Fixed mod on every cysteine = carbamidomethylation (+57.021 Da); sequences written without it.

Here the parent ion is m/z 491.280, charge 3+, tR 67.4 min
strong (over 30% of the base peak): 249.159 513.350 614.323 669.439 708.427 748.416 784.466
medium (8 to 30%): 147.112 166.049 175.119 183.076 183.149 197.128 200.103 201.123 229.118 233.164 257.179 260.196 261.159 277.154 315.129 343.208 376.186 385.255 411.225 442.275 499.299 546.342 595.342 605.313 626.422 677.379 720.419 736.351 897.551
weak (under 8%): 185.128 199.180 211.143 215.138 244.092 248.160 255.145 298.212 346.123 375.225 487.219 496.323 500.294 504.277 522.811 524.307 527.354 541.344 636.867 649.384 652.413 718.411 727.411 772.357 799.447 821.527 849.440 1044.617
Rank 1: AQDLFLDGVPLRK
Estimated probability: 99%
Molecular formula: C67H110N18O19
Share of listed intensity explained: 35%
Backbone bonds with an ion: 8 of 12
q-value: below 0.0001
Taxon: Homo sapiens
Precursor neutral mass: 1470.818 Da
Stretches of unproven order: A1-Q2, G8-V9, P10-R12
Fragment assignments: 147.11 y1, 183.08 b2-NH3, 200.10 b2, 257.18 y4^2, 315.13 b3, 376.19 internal DLF, 496.32 y4-NH3, 513.35 y4, 522.81 y9^2, 636.87 y11^2, 652.41 y6-NH3, 669.44 y6, 784.47 y7, 897.55 y8, 1044.62 y9

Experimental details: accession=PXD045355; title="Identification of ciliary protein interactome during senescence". The sample was taken from Homo sapiens. Sample conditions: strain: RPTEC/TERT1; material: renal proximal tubular epithelial cells; genotype: APEX2 only; extract: streptavidin enrichment of biotinylated proteins. The peptides come from proteins digested with trypsin. MS/MS acquired on Q Exactive.